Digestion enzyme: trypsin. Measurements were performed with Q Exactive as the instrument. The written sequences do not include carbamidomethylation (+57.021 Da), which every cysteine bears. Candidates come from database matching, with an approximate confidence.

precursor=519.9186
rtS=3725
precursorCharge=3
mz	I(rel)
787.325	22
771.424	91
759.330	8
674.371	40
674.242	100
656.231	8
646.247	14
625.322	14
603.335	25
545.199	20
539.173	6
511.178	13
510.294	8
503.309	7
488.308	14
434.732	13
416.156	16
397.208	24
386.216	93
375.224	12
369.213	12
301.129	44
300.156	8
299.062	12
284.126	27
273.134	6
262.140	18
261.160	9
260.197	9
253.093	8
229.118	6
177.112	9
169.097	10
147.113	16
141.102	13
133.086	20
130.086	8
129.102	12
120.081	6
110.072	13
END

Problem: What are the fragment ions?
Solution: 147.113 (y1), 262.140 (y2), 375.224 (y3), 488.308 (y4), 603.335 (y5), 674.371 (y6), 771.424 (y7), 386.216 (y7^2), 301.129 (b2), 416.156 (b3), 545.199 (b4), 674.242 (b5), 787.325 (b6), 129.102 (y1-H2O), 130.086 (y1-NH3), 656.231 (b5-H2O), 273.134 (a2), 646.247 (a5), 759.330 (a6), 141.102 (PA-CO internal), 169.097 (PA internal), 229.118 (DL internal), 253.093 (HD internal), 284.126 (PAD internal), 300.156 (ADL internal), 397.208 (IPAD internal), 510.294 (PADLL internal), 511.178 (HDEE internal), 625.322 (PADLLD internal), 110.072 (immonium H)

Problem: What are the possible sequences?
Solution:
  YHDEEIPADLLDK | 0.99

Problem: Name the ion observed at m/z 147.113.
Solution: Identity of m/z 147.113: y1 - the last residue (K), charge 1+.